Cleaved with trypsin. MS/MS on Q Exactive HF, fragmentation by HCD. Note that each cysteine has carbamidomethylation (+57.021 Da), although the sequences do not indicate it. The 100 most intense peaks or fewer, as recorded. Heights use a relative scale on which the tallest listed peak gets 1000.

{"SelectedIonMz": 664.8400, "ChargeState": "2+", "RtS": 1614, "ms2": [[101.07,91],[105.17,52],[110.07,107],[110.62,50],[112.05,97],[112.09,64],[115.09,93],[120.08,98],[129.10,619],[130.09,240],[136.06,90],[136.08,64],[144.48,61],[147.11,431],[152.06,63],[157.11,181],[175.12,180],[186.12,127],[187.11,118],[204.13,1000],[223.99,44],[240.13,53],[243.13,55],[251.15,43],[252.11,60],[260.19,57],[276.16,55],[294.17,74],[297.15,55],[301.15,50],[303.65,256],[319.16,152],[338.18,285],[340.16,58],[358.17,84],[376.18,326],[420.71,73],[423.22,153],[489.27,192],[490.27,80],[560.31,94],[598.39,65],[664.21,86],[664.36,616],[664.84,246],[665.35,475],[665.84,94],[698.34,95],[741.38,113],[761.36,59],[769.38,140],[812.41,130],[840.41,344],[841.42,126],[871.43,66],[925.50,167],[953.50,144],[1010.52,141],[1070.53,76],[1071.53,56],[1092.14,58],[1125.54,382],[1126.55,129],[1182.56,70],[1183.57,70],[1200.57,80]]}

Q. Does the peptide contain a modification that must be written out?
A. Nope.

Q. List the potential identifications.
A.
#1 RHEGFAAALGDGK: firm

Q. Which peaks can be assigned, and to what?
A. 204.13 y2, 129.10 y1-H2O, 147.11 y1, 1125.54 b11, 840.41 b8, 376.18 y4, 664.84 precursor 2+, 130.09 y1-NH3, 489.27 y5, 925.50 a9, 423.22 b3, 319.16 y3, 953.50 b9, 1010.52 b10, 769.38 b7, 812.41 a8, 1126.55 b11 13C, 186.12 y2-H2O, 841.42 b8 13C, 187.11 y2-NH3, 741.38 a7, 110.07 immonium H, 120.08 immonium F, 698.34 b6, 560.31 y6, 358.17 y4-H2O, 490.27 y5 13C, 294.17 b2, 420.71 b8 2+, 1182.56 b12, 1183.57 b12 13C, 112.09 immonium R-NH3, 276.16 b2-H2O, 301.15 y3-H2O

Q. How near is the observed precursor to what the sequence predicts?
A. Calculated m/z 664.8389 implies an error of +1.6 ppm.

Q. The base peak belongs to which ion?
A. The peak at m/z 204.13 is assigned to y2, which represents the last 2 residues (GK), charge 1+.